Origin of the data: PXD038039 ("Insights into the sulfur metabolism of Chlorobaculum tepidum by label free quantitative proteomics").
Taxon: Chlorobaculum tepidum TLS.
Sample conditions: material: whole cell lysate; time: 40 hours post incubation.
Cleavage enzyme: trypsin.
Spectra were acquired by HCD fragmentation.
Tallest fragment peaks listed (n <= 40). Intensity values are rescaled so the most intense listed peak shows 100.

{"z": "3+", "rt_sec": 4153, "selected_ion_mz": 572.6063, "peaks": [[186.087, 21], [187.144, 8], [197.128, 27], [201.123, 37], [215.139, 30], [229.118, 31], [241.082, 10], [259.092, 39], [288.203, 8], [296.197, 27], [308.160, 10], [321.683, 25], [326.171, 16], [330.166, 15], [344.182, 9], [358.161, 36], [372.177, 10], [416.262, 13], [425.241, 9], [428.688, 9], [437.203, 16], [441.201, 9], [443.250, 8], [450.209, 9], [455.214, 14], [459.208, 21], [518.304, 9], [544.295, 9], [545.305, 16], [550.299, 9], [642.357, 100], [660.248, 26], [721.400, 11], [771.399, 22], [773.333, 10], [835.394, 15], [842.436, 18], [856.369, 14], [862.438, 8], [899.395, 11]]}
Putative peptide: DGKDEDLTAEPEQIR
Assignment confidence: firm, 99%
Molecular formula: C70H114N20O30; Theoretical neutral mass: 1714.8010 Da; Bonds covered: 8 of 14; Protein match: site-specific DNA-methyltransferase (adenine-specific) (CT1729, Q8KBQ5); Species: Chlorobaculum tepidum; Order taken from the database: D1-D6, I14-R15
Identified fragments: 288.203 y2, 321.683 y5^2+, 330.166 int. DLT, 358.161 int. EDL, 416.262 y3, 428.688 b8-H2O^2+, 459.208 int. EDLT, 545.305 y4, 642.357 y5, 660.248 b6, 771.399 y6, 773.333 b7, 842.436 y7, 856.369 b8-H2O